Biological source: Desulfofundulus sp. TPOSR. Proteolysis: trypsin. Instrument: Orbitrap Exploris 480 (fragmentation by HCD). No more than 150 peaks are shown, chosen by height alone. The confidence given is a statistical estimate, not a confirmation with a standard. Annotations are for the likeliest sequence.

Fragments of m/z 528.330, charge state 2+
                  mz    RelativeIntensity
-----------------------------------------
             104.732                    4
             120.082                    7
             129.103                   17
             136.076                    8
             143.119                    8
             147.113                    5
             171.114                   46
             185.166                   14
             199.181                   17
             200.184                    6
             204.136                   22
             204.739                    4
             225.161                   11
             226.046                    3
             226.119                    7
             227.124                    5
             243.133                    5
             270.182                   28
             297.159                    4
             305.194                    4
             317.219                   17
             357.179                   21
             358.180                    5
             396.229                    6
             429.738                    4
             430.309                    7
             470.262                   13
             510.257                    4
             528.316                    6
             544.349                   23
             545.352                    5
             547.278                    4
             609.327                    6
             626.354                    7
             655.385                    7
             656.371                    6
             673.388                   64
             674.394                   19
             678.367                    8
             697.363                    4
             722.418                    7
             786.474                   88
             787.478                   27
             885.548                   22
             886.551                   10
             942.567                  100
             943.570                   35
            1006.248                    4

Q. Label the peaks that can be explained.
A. y1-H2O at 129.10 | a2 at 143.12 | y1 at 147.11 | b2 at 171.11 | y2 at 204.14 | IE internal at 243.13 | b3 at 270.18 | y3 at 317.22 | IEN internal at 357.18 | IEN internal M+1 at 358.18 | y4 at 430.31 | IENL internal at 470.26 | y5 at 544.35 | y5 M+1 at 545.35 | b6-NH3 at 609.33 | b6 at 626.35 | y6-H2O at 655.39 | y6-NH3 at 656.37 | y6 at 673.39 | y6 M+1 at 674.39 | b7-NH3 at 722.42 | y7 at 786.47 | y7 M+1 at 787.48 | y8 at 885.55 | y8 M+1 at 886.55 | y9 at 942.57 | y9 M+1 at 943.57

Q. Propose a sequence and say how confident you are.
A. IGVIENLLGK - very high, 99%